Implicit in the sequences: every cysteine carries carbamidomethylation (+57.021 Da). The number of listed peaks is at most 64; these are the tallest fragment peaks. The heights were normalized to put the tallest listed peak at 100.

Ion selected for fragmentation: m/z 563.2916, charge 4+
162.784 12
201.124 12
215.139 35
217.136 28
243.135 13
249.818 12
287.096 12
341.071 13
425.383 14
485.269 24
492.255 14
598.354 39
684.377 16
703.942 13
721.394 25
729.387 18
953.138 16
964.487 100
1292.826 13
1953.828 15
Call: NKELLMIETDVNEAFERAK
Assignment confidence: highly likely
Mods: none; Monoisotopic mass: 2249.1362 Da; Mass error: +0.5 ppm; Explained intensity: 52%; Cleavages seen: 5 of 18; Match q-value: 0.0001; Source protein: A-type ATP synthase subunit E (atpE, A0A060HIZ5); Protein positions: 76-94; Species: Nitrososphaera viennensis; Neutral mass: 2249.137 Da
Annotation: 201.124 -> y2-NH3, 243.135 -> b4 2+, 485.269 -> b4, 598.354 -> b5, 721.394 -> y6, 729.387 -> b6, 964.487 -> y8

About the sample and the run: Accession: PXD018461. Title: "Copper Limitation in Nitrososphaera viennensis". Biological source: Nitrososphaera viennensis EN76. Digestion protease: trypsin. Run on Q Exactive Plus. Fragments with a clear isotope pattern were recalculated as singly charged ions.